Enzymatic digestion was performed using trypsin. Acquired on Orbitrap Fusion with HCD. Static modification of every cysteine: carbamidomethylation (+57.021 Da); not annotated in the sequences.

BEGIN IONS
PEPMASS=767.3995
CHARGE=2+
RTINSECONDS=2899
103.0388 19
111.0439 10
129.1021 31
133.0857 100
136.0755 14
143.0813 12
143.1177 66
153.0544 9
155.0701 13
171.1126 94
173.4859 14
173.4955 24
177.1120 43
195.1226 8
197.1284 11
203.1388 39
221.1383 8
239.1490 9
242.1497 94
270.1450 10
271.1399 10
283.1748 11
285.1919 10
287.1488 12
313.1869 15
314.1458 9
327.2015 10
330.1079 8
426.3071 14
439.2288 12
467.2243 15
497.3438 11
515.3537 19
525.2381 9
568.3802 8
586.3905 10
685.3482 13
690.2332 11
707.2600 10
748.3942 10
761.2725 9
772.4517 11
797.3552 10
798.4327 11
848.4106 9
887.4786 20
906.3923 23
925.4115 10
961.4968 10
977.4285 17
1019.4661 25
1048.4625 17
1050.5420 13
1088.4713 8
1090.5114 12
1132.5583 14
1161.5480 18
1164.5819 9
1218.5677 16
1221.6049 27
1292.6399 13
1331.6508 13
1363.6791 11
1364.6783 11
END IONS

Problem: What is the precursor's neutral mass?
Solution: (m/z − 1.00728) × 2 = 1532.784 Da.

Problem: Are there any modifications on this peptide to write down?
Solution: No, none to report.

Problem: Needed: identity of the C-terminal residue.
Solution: The residue is alanine (A).

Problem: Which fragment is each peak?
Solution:
m/z 136.0755: immonium Y
m/z 143.0813: int(AA)
m/z 143.1177: a2
m/z 171.1126: b2
m/z 203.1388: y2
m/z 242.1497: b3
m/z 285.1919: a4
m/z 313.1869: b4
m/z 314.1458: int(AAGN)
m/z 426.3071: int(KALL)
m/z 467.2243: b6-NH3
m/z 515.3537: y5
m/z 586.3905: y6
m/z 772.4517: y8
m/z 887.4786: y9
m/z 1050.5420: y10
m/z 1164.5819: y11
m/z 1218.5677: b13
m/z 1221.6049: y12
m/z 1292.6399: y13
m/z 1331.6508: b14
m/z 1363.6791: y14
m/z 1364.6783: y14 M+1

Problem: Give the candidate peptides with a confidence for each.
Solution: AVAAGNYDDAAKALLA
Posterior probability: 99%
Could also be: none

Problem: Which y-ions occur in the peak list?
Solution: y2, y5, y6, y8, y9, y10, y11, y12, y13 and y14.